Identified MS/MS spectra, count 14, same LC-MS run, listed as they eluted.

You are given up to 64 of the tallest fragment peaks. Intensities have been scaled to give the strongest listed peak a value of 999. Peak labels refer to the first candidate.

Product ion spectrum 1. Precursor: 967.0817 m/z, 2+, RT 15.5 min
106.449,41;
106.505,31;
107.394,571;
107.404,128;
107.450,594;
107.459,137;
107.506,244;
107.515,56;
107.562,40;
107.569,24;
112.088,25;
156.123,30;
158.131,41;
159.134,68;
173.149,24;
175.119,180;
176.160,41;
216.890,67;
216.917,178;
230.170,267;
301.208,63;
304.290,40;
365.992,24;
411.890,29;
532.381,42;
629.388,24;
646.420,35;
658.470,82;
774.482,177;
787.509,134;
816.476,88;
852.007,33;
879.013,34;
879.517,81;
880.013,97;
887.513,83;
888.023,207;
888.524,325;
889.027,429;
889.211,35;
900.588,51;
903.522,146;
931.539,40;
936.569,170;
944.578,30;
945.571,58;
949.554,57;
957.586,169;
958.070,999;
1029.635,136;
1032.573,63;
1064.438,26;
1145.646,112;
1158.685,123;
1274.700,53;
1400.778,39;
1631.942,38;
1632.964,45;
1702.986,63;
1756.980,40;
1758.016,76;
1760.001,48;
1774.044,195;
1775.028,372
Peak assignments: 175.119: y1+ +R, 532.381: y2+ +K(+229.16), 646.420: y3+ +N, 774.482: y4+ +Q, 903.522: y5+ +E, 1032.573: y6+ +E, 1145.646: y7+ +I, 1274.700: y8+ +E, 1631.942: y9+ +K(+229.16), 816.476: y9++, 301.208: b1+ +(+229.16)-A, 658.470: b2+ +K(+229.16), 787.509: b3+ +E, 900.588: b4+ +I, 1029.635: b5+ +E, 1158.685: b6+ +E, 1400.778: b8+ +QN, 1758.016: b9+ +K(+229.16), 879.517: b9++, 629.388: y3-NH3+, 957.586: parent-H2O++, 958.070: parent-NH3++, 112.088: immonium R-NH3, 230.170: cleaved tag, 880.013: b9++ isotope
Sequences that fit: {"(+229.16)-AK(+229.16)EIEEQNK(+229.16)R with an M+1 precursor": "99%"}
Modified residues: a TMT 6/10/11-plex tag on the N-terminus, a TMT 6/10/11-plex tag on K2 and a TMT 6/10/11-plex tag on K9 | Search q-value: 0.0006 | Order taken from the database: none

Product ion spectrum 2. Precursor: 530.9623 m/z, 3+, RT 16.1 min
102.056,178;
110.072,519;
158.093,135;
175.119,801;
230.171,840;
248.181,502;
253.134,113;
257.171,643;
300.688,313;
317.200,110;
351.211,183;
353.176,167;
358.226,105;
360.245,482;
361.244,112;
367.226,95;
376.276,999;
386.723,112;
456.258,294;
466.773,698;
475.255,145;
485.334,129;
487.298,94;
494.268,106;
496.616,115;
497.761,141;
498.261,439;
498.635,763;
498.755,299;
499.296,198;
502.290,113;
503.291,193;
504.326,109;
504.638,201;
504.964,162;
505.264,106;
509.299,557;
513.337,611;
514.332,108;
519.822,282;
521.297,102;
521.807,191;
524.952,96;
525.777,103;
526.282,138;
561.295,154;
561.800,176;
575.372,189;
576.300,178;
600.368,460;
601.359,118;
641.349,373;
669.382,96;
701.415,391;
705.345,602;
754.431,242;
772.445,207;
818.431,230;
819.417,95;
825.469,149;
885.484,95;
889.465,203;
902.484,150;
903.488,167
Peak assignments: 376.276: y1+ +K(+229.16), 513.337: y2+ +H, 257.171: y2++, 600.368: y3+ +S, 300.688: y3++, 701.415: y4+ +T, 351.211: y4++, 772.445: y5+ +A, 358.226: b1+ +(+229.16)-Q, 505.264: b2+ +M(+15.99), 576.300: b3+ +A, 705.345: b4+ +E, 818.431: b5+ +L, 889.465: b6+ +A, 641.349: b4-CH4SO+, 754.431: b5-CH4SO+, 825.469: b6-CH4SO+, 509.299: parent-CH4SO+++, 524.952: parent-NH3+++, 102.056: immonium E, 110.072: immonium H, 230.171: cleaved tag
Sequences that fit: {"(+229.16)-QM(+15.99)AELATSHK(+229.16) with an M+1 precursor": "99%"}
Modified residues: a TMT 6/10/11-plex tag on the N-terminus, oxidation on M2 and a TMT 6/10/11-plex tag on K10 | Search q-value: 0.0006 | Order taken from the database: none

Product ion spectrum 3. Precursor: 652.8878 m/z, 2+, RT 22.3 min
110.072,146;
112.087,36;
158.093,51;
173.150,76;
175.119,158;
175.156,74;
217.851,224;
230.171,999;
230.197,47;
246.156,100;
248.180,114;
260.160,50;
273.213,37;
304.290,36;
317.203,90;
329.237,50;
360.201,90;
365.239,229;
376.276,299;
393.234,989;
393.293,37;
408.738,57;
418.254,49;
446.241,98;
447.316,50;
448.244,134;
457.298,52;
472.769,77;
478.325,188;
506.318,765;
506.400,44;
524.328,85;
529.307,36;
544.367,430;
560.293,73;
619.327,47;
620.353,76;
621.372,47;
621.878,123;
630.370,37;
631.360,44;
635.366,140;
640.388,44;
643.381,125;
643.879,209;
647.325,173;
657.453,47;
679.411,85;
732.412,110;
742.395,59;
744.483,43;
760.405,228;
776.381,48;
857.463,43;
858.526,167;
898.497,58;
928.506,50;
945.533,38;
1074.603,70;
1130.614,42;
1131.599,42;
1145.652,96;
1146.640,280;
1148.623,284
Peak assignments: 376.276: y1+ +K(+229.16), 447.316: y2+ +A, 544.367: y3+ +P, 657.453: y4+ +L, 744.483: y5+ +S, 858.526: y6+ +N, 317.203: b1+ +(+229.16)-S, 446.241: b2+ +E, 560.293: b3+ +N, 647.325: b4+ +S, 760.405: b5+ +L, 857.463: b6+ +P, 928.506: b7+ +A, 742.395: b5-H2O+, 418.254: a2+, 619.327: a4+, 732.412: a5+, 643.381: parent-H2O++, 643.879: parent-NH3++, 230.171: cleaved tag
Sequences that fit: {"(+229.16)-SENSLPAK(+229.16) with an M+1 precursor": "99%"}
Modified residues: a TMT 6/10/11-plex tag on the N-terminus and a TMT 6/10/11-plex tag on K8 | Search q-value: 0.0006 | Order taken from the database: none

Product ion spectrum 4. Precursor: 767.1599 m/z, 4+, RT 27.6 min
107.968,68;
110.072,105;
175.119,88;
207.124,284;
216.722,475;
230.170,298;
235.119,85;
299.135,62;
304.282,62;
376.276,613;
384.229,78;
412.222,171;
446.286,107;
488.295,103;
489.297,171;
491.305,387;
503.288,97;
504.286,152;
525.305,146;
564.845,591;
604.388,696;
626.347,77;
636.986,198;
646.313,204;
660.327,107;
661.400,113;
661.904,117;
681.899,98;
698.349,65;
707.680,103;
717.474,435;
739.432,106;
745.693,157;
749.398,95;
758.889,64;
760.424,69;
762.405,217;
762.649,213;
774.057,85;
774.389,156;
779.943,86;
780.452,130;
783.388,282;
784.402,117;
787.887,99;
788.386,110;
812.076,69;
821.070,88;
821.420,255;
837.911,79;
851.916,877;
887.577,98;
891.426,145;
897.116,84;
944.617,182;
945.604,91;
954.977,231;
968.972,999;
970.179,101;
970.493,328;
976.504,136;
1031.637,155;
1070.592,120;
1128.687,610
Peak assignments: 376.276: y1+ +K(+229.16), 491.305: y2+ +D, 604.388: y3+ +I, 717.474: y4+ +I, 887.577: y6+ +GL, 1031.637: y8+ +SG, 1128.687: y9+ +P, 564.845: y9++, 681.899: y11++ +PH, 891.426: b7+, 660.327: b11++, 787.887: b14++ +PSA, 851.916: b15++ +Q, 968.972: b17++ +PH, 646.313: b17+++, 707.680: b19+++ +PS, 745.693: b21+++ +GG, 783.388: b22+++ +L, 897.116: b25+++ +IID, 762.405: parent-H2O++++, 762.649: parent-NH3++++, 207.124: PH-CO internal, 235.119: PH internal, 299.135: PSGG internal, 412.222: PSGGL internal, 525.305: PSGGLI internal, 110.072: immonium H, 230.170: cleaved tag, 788.386: b14++ isotope
Sequences that fit: {"(+229.16)-TSASGEEANSRPSAQPHPSGGLIIDK(+229.16) with an M+1 precursor": "99%"}
Modified residues: a TMT 6/10/11-plex tag on the N-terminus and a TMT 6/10/11-plex tag on K26 | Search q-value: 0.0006 | Order taken from the database: T1-E7, A8-R11, P12-A14, P16-H17

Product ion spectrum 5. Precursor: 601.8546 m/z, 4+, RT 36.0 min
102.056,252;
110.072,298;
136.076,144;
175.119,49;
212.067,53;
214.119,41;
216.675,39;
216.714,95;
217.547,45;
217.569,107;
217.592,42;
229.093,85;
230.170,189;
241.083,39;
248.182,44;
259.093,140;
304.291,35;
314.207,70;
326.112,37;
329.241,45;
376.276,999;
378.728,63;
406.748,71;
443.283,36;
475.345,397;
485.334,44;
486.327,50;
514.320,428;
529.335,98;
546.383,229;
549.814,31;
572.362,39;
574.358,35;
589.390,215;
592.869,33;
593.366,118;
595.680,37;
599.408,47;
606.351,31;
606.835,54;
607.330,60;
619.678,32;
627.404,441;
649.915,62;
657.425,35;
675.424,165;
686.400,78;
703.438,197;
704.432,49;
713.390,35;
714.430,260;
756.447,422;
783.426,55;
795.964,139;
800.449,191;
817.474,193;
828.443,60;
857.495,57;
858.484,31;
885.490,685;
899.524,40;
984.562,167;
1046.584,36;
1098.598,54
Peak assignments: 376.276: y1+ +K(+229.16), 546.383: y3+ +GL, 675.424: y4+ +E, 406.748: y5++ +H, 529.335: b5++, 593.366: b6++ +Q, 649.915: b7++ +I, 714.430: b8++ +E, 795.964: b9++ +Y, 619.678: b11+++ +HE, 102.056: immonium E, 110.072: immonium H, 136.076: immonium Y, 230.170: cleaved tag
Sequences that fit: {"(+229.16)-LIK(+229.16)EDQIEYHEGLK(+229.16) with an M+2 precursor": "99%"}
Modified residues: a TMT 6/10/11-plex tag on the N-terminus, a TMT 6/10/11-plex tag on K3 and a TMT 6/10/11-plex tag on K14 | Order taken from the database: L1-D5, G12-L13

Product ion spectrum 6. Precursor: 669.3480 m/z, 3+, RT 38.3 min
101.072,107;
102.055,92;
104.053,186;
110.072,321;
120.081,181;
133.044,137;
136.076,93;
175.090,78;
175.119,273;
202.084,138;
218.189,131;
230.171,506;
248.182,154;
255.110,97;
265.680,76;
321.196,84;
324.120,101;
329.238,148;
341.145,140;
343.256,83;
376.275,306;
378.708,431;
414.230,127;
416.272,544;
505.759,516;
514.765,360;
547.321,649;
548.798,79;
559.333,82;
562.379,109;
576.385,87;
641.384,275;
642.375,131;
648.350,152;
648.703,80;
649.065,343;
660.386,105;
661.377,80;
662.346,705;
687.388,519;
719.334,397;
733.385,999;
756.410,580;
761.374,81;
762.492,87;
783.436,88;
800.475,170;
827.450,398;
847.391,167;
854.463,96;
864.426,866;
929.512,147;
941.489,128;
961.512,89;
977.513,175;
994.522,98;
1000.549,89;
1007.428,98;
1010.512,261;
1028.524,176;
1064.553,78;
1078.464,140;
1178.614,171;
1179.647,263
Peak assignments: 175.119: y1+ +R, 547.321: y5+, 662.346: y6+ +N(+0.98), 733.385: y7+ +A, 864.426: y8+ +M, 977.513: y9+ +L, 329.238: b1+ +(+229.16)-V, 416.272: b2+ +S, 641.384: b4+ +PQ, 756.410: b5+ +D, 827.450: b6+ +A, 941.489: b7+ +N, 1028.524: b8+ +S, 1010.512: b8-H2O+, 202.084: NS internal, 341.145: PQD internal, 101.072: immonium Q, 104.053: immonium M, 230.171: cleaved tag
Sequences that fit: {"(+229.16)-VSPQDANSLMAN(+0.98)GTLTR with an M+1 precursor": "90%"}
Modified residues: a TMT 6/10/11-plex tag on the N-terminus and deamidation on N12 | Order taken from the database: P3-Q4, G13-T16

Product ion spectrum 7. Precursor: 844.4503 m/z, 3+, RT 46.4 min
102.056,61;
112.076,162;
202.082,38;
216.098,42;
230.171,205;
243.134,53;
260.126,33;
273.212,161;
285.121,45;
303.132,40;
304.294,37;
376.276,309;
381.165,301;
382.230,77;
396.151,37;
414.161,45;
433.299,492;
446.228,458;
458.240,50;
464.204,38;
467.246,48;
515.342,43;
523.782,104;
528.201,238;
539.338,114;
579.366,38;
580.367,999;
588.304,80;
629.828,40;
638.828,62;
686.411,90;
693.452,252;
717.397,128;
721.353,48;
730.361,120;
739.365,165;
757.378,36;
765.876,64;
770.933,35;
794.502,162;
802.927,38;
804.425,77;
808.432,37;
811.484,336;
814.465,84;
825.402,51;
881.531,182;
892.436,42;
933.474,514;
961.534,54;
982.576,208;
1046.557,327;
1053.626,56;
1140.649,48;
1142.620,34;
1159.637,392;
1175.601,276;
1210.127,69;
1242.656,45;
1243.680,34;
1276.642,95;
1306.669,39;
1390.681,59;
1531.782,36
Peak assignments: 376.276: y1+ +K(+229.16), 433.299: y2+ +G, 580.367: y3+ +F, 693.452: y4+ +I, 794.502: y5+ +T, 881.531: y6+ +S, 982.576: y7+ +T, 1053.626: y8+ +A, 1140.649: y9+ +S, 515.342: b3+ +(+229.16)-ATL, 717.397: b5+ +SD, 804.425: b6+ +S, 933.474: b7+ +E, 1046.557: b8+ +I, 1175.601: b9+ +E, 1276.642: b10+ +T, 1390.681: b11+ +N, 273.212: a1+, 202.082: NS internal, 216.098: TN internal, 243.134: EI internal, 260.126: SAT internal, 285.121: TNS-H2O internal, 303.132: TNS internal, 102.056: immonium E, 230.171: cleaved tag
Sequences that fit: {"(+229.16)-ATLSDSEIETNSATSTIFGK(+229.16) with an M+1 precursor": "99%"}
Modified residues: a TMT 6/10/11-plex tag on the N-terminus and a TMT 6/10/11-plex tag on K20 | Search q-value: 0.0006 | Order taken from the database: A1-L3, S4-D5

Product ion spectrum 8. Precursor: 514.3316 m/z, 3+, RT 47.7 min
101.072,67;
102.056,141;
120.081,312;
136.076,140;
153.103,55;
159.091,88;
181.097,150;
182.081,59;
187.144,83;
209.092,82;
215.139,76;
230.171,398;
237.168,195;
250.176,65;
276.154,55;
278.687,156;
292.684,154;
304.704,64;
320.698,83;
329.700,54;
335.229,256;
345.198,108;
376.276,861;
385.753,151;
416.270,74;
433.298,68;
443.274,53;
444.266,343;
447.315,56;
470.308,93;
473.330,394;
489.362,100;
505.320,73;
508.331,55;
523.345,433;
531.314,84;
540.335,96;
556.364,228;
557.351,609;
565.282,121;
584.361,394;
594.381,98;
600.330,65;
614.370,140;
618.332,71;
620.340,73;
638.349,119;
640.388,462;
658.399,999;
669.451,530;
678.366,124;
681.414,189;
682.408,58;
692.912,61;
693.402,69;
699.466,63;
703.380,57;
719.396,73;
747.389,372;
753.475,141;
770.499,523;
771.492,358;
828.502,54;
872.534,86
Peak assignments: 376.276: y1+ +K(+229.16), 473.330: y2+ +P, 237.168: y2++, 556.364: y3+ +T(-18.01), 278.687: y3++, 669.451: y4+ +L, 335.229: y4++, 770.499: y5+ +T, 385.753: y5++, 345.198: b1+ +(+229.16)-D, 444.266: b2+ +V, 557.351: b3+ +L, 658.399: b4+ +T, 872.534: b6+ +IT, 640.388: b4-H2O+, 753.475: b5-H2O+, 416.270: a2+, 508.331: parent-H2O+++, 153.103: T(-18.01)P-CO internal, 181.097: T(-18.01)P internal, 187.144: LT-CO internal, 215.139: LT internal, 230.171: cleaved tag
Sequences that fit: {"(+229.16)-DVLTITLT(-18.01)PK(+229.16)": "90%"}
Modified residues: a TMT 6/10/11-plex tag on the N-terminus, dehydration on T8 and a TMT 6/10/11-plex tag on K10 | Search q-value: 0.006 | Order taken from the database: none

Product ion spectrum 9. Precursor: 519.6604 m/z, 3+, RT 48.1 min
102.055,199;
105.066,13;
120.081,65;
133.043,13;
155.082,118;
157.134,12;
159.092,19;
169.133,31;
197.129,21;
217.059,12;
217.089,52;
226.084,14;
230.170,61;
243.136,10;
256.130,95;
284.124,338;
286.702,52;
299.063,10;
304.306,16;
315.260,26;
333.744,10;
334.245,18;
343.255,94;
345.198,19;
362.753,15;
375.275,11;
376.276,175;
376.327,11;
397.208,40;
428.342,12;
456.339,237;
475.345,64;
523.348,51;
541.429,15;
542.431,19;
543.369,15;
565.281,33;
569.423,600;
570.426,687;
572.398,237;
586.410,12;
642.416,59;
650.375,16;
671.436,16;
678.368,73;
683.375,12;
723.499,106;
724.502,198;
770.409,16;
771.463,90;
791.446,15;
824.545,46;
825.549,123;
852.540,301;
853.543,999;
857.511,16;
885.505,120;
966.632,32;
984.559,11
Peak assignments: 376.276: y1+ +K(+229.16), 475.345: y2+ +V, 572.398: y3+ +P, 286.702: y3++, 343.255: b1+ +(+229.16)-I, 456.339: b2+ +L, 642.416: b3+ +W, 771.463: b4+ +E, 885.505: b5+ +N, 315.260: a1+, 428.342: a2+, 857.511: a5+, 102.055: immonium E, 159.092: immonium W, 230.170: cleaved tag
Sequences that fit: {"(+229.16)-ILWENVPVK(+229.16) with an M+1 precursor": "99%"}
Modified residues: a TMT 6/10/11-plex tag on the N-terminus and a TMT 6/10/11-plex tag on K9 | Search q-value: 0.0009 | Order taken from the database: none

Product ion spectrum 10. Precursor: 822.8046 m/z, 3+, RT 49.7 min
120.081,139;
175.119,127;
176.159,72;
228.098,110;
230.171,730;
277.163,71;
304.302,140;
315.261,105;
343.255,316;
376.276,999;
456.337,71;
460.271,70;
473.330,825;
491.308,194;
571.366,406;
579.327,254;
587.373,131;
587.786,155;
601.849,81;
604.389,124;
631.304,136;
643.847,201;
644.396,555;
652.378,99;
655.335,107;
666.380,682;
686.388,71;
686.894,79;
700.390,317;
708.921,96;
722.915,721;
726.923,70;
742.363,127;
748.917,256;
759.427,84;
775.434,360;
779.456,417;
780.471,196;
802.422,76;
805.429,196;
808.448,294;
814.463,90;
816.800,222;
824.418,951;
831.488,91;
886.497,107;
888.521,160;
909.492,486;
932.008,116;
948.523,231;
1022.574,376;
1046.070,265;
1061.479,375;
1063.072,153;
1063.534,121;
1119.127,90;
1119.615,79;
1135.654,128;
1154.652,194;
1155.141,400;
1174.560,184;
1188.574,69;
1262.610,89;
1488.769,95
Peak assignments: 376.276: y1+ +K(+229.16), 491.308: y2+ +D, 604.389: y3+ +L, 909.492: y5+ +SW(+31.99), 1022.574: y6+ +I, 1135.654: y7+ +I, 948.523: y11++, 343.255: b1+ +(+229.16)-I, 456.337: b2+ +L, 571.366: b3+ +D, 601.849: b6++ +K(+229.16)C(+57.02)N, 666.380: b7++ +E, 722.915: b8++ +I, 779.456: b9++ +I, 932.008: b11++ +SW(+31.99), 1046.070: b13++ +LD, 805.429: y4-NH3+, 814.463: b10-NH3++, 315.261: a1+, 816.800: parent-H2O+++, 230.171: cleaved tag
Sequences that fit: {"(+229.16)-ILDK(+229.16)C(+57.02)NEIISW(+31.99)LDK(+229.16)": "90%"}
Modified residues: a TMT 6/10/11-plex tag on the N-terminus, a TMT 6/10/11-plex tag on K4, carbamidomethylation on C5, dioxidation on W11 and a TMT 6/10/11-plex tag on K14 | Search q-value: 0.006 | Order taken from the database: K4-N6, S10-W11

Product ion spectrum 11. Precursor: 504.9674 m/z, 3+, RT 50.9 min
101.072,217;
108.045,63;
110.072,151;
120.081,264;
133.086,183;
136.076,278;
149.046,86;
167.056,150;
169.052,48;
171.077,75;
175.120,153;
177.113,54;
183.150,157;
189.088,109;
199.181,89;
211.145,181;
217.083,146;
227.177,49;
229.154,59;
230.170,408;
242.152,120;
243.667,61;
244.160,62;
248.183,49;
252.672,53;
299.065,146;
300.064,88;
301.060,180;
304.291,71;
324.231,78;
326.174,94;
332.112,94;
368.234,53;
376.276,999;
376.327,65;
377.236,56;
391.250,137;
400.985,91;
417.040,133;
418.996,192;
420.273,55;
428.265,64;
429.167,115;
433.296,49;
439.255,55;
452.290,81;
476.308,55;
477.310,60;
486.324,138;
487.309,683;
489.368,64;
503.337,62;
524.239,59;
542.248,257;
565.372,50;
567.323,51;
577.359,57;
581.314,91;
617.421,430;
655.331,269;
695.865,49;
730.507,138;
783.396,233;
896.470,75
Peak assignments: 376.276: y1+ +K(+229.16), 252.672: y2++ +Q, 617.421: y3+ +L, 730.507: y4+ +L, 486.324: y6++ +LQ, 217.083: b2+ +TD, 332.112: b3+ +D, 429.167: b4+ +P, 542.248: b5+ +L, 655.331: b6+ +L, 783.396: b7+ +Q, 896.470: b8+ +L, 487.309: y2-NH3+, 244.160: y2-NH3++, 524.239: b5-H2O+, 189.088: a2+, 183.150: PL-CO internal, 199.181: LL-CO internal, 211.145: PL internal, 227.177: LL internal, 242.152: LQ internal, 324.231: PLL internal, 326.174: DPL internal, 439.255: DPLL internal, 452.290: PLLQ internal, 565.372: PLLQL internal, 101.072: immonium Q, 230.170: cleaved tag
Sequences that fit: {"TDDPLLQLLQK(+229.16)": "99%"}
Modified residues: a TMT 6/10/11-plex tag on K11 | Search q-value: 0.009 | Order taken from the database: T1-D2

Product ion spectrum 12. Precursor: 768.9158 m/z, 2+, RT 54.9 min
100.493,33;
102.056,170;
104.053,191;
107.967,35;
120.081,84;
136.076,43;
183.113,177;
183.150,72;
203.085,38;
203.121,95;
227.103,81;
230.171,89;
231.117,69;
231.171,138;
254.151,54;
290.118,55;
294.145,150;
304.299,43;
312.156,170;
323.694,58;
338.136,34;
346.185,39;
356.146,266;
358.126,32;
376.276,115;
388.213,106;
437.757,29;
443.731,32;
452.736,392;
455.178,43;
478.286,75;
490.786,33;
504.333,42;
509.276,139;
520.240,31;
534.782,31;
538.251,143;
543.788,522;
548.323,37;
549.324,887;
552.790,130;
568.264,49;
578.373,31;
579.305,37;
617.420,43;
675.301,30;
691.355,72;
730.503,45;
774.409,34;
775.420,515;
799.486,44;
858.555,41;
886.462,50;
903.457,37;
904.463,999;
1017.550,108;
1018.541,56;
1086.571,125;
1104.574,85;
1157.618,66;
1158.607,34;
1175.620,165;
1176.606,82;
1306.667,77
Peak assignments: 231.171: y2+ +VL, 478.286: b2+ +(+229.16)-TF, 549.324: b3+ +A, 775.420: b5+ +PE, 904.463: b6+ +E, 1017.550: b7+ +I, 1104.574: b8+ +S, 1175.620: b9+ +A, 1306.667: b10+ +M, 886.462: b6-H2O+, 1086.571: b8-H2O+, 1157.618: b9-H2O+, 203.085: AM internal, 203.121: MV-CO internal, 227.103: PE internal, 231.117: MV internal, 290.118: SAM internal, 338.136: PEE-H2O internal, 356.146: PEE internal, 102.056: immonium E, 104.053: immonium M, 120.081: immonium F, 230.171: cleaved tag
Sequences that fit: {"(+229.16)-TFAPEEISAMVL": "99%"}
Modified residues: a TMT 6/10/11-plex tag on the N-terminus | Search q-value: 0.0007 | Order taken from the database: T1-F2, P4-E5, V11-L12

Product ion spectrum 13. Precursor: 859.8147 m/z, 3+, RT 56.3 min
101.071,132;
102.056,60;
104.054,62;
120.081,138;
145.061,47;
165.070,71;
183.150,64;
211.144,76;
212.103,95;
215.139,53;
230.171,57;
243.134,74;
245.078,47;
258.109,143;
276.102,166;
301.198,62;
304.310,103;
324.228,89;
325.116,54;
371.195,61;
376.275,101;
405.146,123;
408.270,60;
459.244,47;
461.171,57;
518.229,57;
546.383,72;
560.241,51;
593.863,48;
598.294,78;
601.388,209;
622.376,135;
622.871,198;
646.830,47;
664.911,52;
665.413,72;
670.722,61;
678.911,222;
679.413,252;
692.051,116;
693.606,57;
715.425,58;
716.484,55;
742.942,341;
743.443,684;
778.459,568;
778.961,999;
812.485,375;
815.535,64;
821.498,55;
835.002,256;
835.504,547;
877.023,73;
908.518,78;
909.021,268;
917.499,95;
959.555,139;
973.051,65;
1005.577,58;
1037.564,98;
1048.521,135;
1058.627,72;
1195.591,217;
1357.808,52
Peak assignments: 376.275: y1+ +K(+229.16), 601.388: y3+ +PQ, 301.198: y3++, 812.485: y5+ +PN, 959.555: y6+ +F, 1058.627: y7+ +V, 1048.521: b8+, 1195.591: b9+ +F, 101.071: immonium Q, 102.056: immonium E, 104.054: immonium M, 120.081: immonium F, 230.171: cleaved tag
Sequences that fit: {"(+229.16)-DLATEGTMFPLLVFPNPQK(+229.16) with an M+1 precursor": "90%"}
Modified residues: a TMT 6/10/11-plex tag on the N-terminus and a TMT 6/10/11-plex tag on K19 | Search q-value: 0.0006 | Order taken from the database: D1-M8, P10-L12, P15-N16, P17-Q18

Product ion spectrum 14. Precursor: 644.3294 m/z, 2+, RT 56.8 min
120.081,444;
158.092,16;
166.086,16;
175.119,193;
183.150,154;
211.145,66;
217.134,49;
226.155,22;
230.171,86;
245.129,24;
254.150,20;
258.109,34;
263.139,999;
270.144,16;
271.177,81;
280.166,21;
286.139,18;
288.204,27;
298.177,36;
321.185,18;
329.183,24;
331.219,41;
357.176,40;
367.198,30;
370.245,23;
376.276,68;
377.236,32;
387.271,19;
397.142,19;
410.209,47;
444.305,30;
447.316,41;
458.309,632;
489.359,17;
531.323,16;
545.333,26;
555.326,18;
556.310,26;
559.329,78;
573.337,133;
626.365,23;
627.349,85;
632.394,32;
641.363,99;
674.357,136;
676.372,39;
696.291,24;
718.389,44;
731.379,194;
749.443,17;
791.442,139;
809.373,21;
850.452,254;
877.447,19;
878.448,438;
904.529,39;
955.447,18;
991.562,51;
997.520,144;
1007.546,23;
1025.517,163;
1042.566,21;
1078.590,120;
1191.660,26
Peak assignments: 166.086: y1+ +F, 263.139: y2+ +P, 410.209: y3+ +F, 331.219: b1+ +(+229.16)-T, 444.305: b2+ +L, 559.329: b3+ +D, 674.357: b4+ +D, 731.379: b5+ +G, 878.448: b6+ +F, 1025.517: b7+ +F, 245.129: y2-H2O+, 850.452: a6+, 997.520: a7+, 120.081: immonium F, 230.171: cleaved tag
Sequences that fit: {"(+229.16)-TLDDGFFPF": "99%"}
Modified residues: a TMT 6/10/11-plex tag on the N-terminus | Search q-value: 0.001 | Order taken from the database: none

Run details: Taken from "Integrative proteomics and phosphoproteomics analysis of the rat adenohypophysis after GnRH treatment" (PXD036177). Material from Rattus norvegicus was analysed. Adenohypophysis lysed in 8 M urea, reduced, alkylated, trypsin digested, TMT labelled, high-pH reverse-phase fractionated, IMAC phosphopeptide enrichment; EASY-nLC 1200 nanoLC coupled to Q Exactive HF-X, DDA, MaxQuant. Experimental condition: material: adenohypophysis; multiplexed conditions: negative control and GnRH (gonadorelin) treated. Digestion: trypsin. MS2 fragmentation method: HCD.